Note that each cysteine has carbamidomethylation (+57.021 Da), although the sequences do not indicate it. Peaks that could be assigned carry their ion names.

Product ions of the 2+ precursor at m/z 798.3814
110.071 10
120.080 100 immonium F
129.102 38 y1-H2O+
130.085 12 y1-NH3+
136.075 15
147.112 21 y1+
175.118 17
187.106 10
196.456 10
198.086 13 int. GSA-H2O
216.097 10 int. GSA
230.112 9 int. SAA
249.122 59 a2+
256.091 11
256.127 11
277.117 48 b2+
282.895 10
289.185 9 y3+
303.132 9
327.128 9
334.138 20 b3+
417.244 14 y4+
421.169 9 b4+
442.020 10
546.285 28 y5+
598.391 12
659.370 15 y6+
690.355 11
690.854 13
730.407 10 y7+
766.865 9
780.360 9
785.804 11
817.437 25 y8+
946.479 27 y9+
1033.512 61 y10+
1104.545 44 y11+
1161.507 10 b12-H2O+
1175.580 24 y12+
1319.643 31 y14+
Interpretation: FEGSAASESALEQAAK
Probability correct: 99%
Monoisotopic mass: 1594.7475 Da
Precursor error: +0.5 ppm
Protein: VPS26, retromer complex component B (VPS26B, A0A671WP75)
Position in protein: 314-329
Precursor neutral mass: 1594.748 Da
Residues the ladder does not order: F1-E2

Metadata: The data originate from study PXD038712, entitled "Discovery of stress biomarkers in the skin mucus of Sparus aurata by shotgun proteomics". The sample derives from Sparus aurata. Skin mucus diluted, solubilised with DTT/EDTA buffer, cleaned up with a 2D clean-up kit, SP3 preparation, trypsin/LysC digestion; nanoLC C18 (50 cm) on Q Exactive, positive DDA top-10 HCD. Conditions of this sample: material: skin mucus; treatment: hypoxia. Protein cleavage by trypsin. The instrument was Q Exactive.